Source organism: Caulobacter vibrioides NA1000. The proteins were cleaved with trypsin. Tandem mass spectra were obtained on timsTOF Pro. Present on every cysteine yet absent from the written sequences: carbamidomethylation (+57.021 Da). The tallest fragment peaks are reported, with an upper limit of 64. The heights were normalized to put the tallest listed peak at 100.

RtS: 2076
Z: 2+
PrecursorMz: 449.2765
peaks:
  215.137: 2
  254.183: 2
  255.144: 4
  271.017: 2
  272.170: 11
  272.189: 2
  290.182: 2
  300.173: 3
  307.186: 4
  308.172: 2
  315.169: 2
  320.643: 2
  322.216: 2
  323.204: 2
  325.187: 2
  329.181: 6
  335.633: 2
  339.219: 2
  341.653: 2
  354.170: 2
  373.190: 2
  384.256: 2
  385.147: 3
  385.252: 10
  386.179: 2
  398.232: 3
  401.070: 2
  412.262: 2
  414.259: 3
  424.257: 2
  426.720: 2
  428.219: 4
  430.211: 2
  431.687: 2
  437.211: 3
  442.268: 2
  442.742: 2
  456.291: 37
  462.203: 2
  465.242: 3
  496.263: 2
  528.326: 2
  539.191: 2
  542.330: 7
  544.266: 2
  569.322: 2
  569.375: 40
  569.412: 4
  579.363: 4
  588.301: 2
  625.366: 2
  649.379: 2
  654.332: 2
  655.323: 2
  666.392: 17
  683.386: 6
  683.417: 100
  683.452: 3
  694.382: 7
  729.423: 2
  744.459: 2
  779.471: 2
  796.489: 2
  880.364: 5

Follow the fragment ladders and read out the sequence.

For the precursor at m/z 449.2765 in charge state 2+, the neutral mass is 896.538 Da.

With water plus a proton (19.018) as the starting point, the y ladder from the C-terminus reads:
y2 272.170: +253.152 = tentatively P + R, order unknown
y3 385.252: +113.082 = L/I
y4 456.291: +71.039 = A
y5 569.375: +113.084 = L/I
y6 683.417: +114.042 = N
y7 796.489: +113.072 = L/I
MH+ exceeds the last y ion by 101.06, corresponding to T

b series, read from the N-terminus, beginning at a proton (1.007):
b2 215.137: +214.130 = tentatively L/I + T, order unknown
b3 329.181: +114.044 = N
b4 442.268: +113.087 = L/I

What the steps support is TLNLAL<253.152>; they leave the rest open. Each L may be isoleucine.

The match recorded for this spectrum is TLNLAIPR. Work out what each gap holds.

PR weighs 253.154, for the gap of 253.152.
Total: 896.544 Da calculated, 896.538 Da from the precursor.

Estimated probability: 99%
Labelled peaks: b(2) = 215.137 | y(2)-NH3 = 255.144 | y(2) = 272.170 | b(3) = 329.181 | y(3) = 385.252 | b(4)-H2O = 424.257 | b(4) = 442.268 | y(4) = 456.291 | y(5) = 569.375 | y(6)-NH3 = 666.392 | y(6) = 683.417 | y(7)-NH3 = 779.471 | y(7) = 796.489